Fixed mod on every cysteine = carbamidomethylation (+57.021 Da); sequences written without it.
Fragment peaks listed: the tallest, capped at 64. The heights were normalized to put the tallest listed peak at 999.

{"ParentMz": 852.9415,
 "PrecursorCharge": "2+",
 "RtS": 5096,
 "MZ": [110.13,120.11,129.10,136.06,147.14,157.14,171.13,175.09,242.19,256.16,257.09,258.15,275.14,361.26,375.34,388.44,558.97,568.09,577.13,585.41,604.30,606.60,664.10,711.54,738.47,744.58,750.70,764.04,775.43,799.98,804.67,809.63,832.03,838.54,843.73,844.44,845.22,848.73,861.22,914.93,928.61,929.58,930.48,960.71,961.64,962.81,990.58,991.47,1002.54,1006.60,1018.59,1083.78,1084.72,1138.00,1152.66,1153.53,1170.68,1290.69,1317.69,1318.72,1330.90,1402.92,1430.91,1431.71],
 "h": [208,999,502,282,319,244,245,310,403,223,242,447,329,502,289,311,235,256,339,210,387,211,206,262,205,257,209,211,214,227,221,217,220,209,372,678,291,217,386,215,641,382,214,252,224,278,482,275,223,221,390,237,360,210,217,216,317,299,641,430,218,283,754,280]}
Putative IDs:
  AFRPFESFTSFLQK (prob. 90%)
PTMs: none | Precursor error: +0.8 ppm | Matched intensity: 31% | Cleavages seen: 6 of 13 | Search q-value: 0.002 | Protein: Uncharacterized protein (TGME49_292950, A0A125YMU5) | Species: Toxoplasma gondii | Residues the ladder does not order: A1-R3, P4-T9
Ion assignments: y1 147.14, y2 275.14, y3 388.44, y11 1330.90, b3 375.34, b9 1083.78, b10 1170.68, b11 1317.69, b12 1430.91, y1-H2O 129.10, b10-H2O 1152.66, precursor-H2O++ 843.73, imm F 120.11, b11 isotope 1318.72, b12 isotope 1431.71

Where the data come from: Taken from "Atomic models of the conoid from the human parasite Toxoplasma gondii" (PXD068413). Source organism: Toxoplasma gondii. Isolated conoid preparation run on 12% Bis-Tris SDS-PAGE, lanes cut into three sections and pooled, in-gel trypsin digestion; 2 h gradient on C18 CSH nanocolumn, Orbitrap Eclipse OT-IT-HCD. Proteins were cut into peptides with trypsin. Spectrometer: Orbitrap Eclipse. Low-resolution MS/MS; allow 0.5 m/z on fragment masses.